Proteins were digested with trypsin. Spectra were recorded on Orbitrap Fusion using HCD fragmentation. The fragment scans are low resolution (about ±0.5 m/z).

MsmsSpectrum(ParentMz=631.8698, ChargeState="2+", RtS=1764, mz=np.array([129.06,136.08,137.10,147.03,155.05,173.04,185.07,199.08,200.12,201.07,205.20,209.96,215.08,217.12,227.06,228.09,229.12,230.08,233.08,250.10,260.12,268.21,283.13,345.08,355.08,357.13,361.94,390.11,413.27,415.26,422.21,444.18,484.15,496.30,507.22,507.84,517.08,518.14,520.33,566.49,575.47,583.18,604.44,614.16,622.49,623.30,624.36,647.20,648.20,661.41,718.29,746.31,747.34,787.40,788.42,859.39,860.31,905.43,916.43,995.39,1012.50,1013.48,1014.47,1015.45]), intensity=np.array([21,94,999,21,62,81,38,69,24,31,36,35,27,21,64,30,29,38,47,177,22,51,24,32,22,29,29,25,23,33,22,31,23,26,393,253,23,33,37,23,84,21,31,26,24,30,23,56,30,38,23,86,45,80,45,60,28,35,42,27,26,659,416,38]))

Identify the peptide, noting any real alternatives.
{"LK[Label:13C(6)15N(2)]PEYQEVIK[Label:13C(6)15N(2)]": "99%"}

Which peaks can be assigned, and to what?
y1 at 155.05 | y2 at 268.21 | y4 at 496.30 | y6 at 787.40 | y7 at 916.43 | y8 at 1013.48 | y8++ at 507.22 | y9++ at 575.47 | b2 at 250.10 | y1-H2O at 137.10 | b2-NH3 at 233.08 | imm. Y at 136.08 | y6 M+1 at 788.42 | y8 M+1 at 1014.47